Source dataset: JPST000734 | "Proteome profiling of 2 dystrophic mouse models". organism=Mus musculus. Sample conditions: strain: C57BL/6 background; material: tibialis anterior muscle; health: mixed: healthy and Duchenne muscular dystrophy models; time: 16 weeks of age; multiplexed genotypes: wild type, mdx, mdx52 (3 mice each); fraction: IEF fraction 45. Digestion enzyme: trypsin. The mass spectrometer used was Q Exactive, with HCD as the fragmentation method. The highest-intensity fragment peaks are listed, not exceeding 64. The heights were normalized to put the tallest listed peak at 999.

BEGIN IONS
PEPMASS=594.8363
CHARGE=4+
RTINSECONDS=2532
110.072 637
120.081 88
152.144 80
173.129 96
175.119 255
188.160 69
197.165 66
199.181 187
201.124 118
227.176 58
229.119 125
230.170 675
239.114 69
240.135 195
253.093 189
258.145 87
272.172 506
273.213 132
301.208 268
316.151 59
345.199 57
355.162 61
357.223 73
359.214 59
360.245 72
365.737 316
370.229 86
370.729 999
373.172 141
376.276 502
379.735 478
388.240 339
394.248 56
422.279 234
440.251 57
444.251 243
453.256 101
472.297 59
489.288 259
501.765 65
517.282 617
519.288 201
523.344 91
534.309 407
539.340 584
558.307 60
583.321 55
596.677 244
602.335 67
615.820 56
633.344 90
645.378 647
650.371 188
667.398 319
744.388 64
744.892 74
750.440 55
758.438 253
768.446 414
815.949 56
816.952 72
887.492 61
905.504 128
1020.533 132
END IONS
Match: ASEK[+229.1629]LLGSIDIDHTQYK[+229.1629]
Confidence: almost certain
Could also be: none
Formula: C100[13C]8H176N24[15N]2O33
Theoretical neutral mass: 2375.3102 Da
Mass error: +2.5 ppm
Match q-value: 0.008
Residues the ladder does not order: A1-K4, L6-I11
What each peak is: y1 at 376.276, y2 at 539.340, y3 at 667.398, y4 at 768.446, y5 at 905.504, y5 2+ at 453.256, y6 at 1020.533, b4 at 645.378, b5 2+ at 379.735, y3-NH3 at 650.371, y4-H2O at 750.440, y5-H2O at 887.492, y5-H2O 2+ at 444.251, y6-H2O 2+ at 501.765, y7-H2O 2+ at 558.307, y8-H2O 2+ at 615.820, y11-H2O 2+ at 744.388, b5-H2O 2+ at 370.729, internal SI-CO at 173.129, internal LL-CO at 199.181, internal SI at 201.124, internal LL at 227.176, internal ID at 229.119, internal HT at 239.114, internal LGS-H2O at 240.135, internal DH at 253.093, internal LGS at 258.145, internal SID at 316.151, internal GSID at 373.172, imm(H) at 110.072, tag ion at 230.170, y11-H2O 2+ isotope at 744.892